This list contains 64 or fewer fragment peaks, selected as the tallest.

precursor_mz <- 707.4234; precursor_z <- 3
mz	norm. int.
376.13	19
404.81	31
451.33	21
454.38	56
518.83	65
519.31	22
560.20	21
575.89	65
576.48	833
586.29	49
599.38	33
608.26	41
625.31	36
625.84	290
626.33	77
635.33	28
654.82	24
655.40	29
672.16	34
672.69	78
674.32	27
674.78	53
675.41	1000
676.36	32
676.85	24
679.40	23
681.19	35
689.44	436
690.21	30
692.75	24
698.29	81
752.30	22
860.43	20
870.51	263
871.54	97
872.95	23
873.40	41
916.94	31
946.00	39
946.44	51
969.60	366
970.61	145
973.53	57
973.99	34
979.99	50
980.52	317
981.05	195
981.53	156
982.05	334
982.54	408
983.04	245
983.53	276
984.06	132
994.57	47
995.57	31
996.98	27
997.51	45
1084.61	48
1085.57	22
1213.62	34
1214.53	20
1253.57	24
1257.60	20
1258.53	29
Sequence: [+304.2071]-AK[+304.2071]VEDVPSSPTLIR [confident, 99%]
Calculated monoisotopic mass: 2119.2498 Da | Intensity explained: 31% | Residues whose order the peaks leave open: K2-V3, P7-S9, P10-I13
Peak assignments: b1 (376.13); b5++ (576.48); y5 (599.38); b6++ (625.84); y8 (870.51); y8 isotope (871.54); y9 (969.60); y9 isotope (970.61); b13++ (973.53); y10 (1084.61); y10 isotope (1085.57); y11 (1213.62); y11 isotope (1214.53)

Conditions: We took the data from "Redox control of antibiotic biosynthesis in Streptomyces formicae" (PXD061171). The sample was prepared from Streptomyces formicae. Sample conditions: material: whole-cell biomass; medium: SFM agar; time: 5 days growth. The protease here was trypsin. Instrument = Orbitrap Eclipse; fragmentation = CID. MS2 resolution: low (0.5 m/z tolerance).